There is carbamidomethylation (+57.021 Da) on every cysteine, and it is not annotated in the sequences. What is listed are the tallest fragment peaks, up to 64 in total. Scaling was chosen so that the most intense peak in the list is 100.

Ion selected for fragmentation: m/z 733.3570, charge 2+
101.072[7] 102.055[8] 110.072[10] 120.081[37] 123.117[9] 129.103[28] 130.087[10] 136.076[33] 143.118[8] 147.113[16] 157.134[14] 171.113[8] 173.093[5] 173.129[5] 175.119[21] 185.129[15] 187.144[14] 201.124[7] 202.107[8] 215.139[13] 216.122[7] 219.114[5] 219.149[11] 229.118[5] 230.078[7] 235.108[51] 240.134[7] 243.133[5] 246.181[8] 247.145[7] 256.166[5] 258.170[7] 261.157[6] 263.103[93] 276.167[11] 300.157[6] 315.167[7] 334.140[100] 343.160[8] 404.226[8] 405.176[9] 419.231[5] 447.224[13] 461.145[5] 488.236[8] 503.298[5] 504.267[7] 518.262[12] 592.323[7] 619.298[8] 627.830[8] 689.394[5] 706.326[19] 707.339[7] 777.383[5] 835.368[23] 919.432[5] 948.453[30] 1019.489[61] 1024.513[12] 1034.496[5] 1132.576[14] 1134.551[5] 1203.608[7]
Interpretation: DFAIALESDEEVK (prob. 0.99)
Molecular formula: C64H100N14O25 | Calculated mass: 1464.6984 Da | Precursor mass error: +0.7 ppm | Intensity explained: 67% | Backbone bonds with an ion: 10 of 12 | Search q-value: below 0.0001 | Taxon: Ectocarpus siliculosus | Stretches of unproven order: D1-F2
Matched peaks:
102.06  E immonium
120.08  F immonium
129.10  y_1-H2O
130.09  y_1-NH3
147.11  y_1
157.13  int. AI-CO
185.13  int. AI
201.12  int. EV-CO
215.14  int. LE-CO
219.11  int. FA
229.12  int. EV
235.11  a_2
243.13  int. LE
246.18  y_2
256.17  int. AIA
263.10  b_2
334.14  b_3
419.23  a_4
447.22  b_4
504.27  y_4
518.26  b_5
619.30  y_5
706.33  y_6
835.37  y_7
948.45  y_8
1019.49  y_9
1132.58  y_10
1203.61  y_11

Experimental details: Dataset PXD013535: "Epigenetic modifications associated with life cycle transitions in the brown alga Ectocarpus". Source organism: Ectocarpus siliculosus. Experimental condition: strain: Ec32; material: histones from isolated nuclei; extract: acid-extracted histones, SDS-PAGE gel band, protease digest. The digesting enzyme was trypsin. Peptides were fragmented with HCD and the spectra were recorded on Q Exactive HF-X.